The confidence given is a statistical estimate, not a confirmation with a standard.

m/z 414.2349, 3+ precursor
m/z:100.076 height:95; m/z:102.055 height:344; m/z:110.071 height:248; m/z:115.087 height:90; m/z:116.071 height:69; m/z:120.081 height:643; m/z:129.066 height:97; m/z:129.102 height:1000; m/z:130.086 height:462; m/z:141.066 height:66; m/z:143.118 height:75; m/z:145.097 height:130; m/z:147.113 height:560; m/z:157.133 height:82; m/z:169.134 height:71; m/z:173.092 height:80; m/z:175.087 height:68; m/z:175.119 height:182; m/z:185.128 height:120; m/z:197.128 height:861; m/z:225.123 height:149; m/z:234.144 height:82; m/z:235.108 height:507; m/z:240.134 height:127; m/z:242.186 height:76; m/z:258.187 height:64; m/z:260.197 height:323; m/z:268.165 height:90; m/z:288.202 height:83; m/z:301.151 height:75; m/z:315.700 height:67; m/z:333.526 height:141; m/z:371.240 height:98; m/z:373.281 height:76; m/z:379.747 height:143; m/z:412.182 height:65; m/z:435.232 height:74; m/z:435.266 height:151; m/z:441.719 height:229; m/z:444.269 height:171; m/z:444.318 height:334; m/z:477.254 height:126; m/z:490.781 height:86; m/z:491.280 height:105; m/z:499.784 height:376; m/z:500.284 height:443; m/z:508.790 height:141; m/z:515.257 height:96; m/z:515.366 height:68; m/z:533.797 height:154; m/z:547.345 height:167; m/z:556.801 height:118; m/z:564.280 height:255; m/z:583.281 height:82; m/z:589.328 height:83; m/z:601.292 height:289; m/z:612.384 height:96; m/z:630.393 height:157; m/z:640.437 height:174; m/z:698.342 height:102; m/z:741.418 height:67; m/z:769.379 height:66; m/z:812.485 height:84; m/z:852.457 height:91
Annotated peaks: 147.113: y1 +K, 260.197: y2 +L, 515.366: y4 +RV, 258.187: y4 2+, 630.393: y5 +D, 315.700: y5 2+, 379.747: y6 2+ +K, 444.269: y7 2+ +E, 508.790: y8 2+ +E, 225.123: b2 +(pyro)-QL, 441.719: b7 2+, 129.102: y1-H2O, 130.086: y1-NH3, 242.186: y2-H2O, 612.384: y5-H2O, 435.266: y7-H2O 2+, 499.784: y8-H2O 2+, 197.128: a2, 102.055: imm E, 500.284: y8-H2O 2+ iso1
Candidate: (pyro)-QLEEKDRVLK
Estimated probability: 0.99
Runners-up: none
Modifications: cyclisation to pyroglutamate on the N-terminus
Precursor mass error: +0.5 ppm
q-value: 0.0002
Protein's organism: Homo sapiens
Neutral mass: 1239.683 Da
Likely co-fragmented peptide: ATQKGDPVAILK [z=3] - 173.092: b2, 301.151: b3, 373.281: y3, 444.318: y4, 601.292: b6, 640.437: y6, 698.342: b7, 812.485: y8

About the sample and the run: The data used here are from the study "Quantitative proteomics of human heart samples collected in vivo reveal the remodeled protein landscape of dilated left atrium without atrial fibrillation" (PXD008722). Organism of origin: Homo sapiens. Protein cleavage by trypsin. Peptides were fragmented with HCD and the spectra were recorded on Q Exactive.